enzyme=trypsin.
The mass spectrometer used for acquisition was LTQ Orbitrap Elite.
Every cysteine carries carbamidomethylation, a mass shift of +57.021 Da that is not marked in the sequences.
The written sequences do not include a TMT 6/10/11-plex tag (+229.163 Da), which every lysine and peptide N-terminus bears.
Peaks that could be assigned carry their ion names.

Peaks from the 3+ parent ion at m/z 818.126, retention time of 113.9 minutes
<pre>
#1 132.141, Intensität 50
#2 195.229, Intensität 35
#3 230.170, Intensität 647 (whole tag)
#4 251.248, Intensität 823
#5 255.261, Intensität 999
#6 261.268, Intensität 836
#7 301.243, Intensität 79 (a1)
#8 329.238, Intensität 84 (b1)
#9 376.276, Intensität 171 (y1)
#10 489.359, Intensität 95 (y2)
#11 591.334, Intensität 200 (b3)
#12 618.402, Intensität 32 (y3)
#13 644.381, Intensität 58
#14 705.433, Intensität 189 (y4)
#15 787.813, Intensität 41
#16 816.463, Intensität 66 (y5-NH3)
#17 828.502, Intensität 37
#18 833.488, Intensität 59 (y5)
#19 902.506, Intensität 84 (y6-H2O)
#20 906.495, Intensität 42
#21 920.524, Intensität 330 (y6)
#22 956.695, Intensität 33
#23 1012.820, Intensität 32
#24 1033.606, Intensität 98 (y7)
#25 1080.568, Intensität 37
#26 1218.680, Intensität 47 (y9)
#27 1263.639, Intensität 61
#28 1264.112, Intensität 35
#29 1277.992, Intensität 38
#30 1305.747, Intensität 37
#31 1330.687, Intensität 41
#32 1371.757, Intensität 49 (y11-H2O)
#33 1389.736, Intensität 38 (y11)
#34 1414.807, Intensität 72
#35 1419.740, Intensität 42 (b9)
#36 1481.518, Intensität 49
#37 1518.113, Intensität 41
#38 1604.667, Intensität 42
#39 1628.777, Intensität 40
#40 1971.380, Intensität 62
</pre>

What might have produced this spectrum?
VFDKDGNGQISQSELK
Est. probability: 0.99
Close rivals: none

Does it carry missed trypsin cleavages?
n = 1; after K4.

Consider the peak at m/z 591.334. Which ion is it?
m/z 591.334 is b3: the first 3 residues (VFD), charge 1+.

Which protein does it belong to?
EF-hand domain-containing protein (MGAL_10B058419, A0A8B6FTZ1), residues 93 to 108.

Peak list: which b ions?
b1, b3 and b9.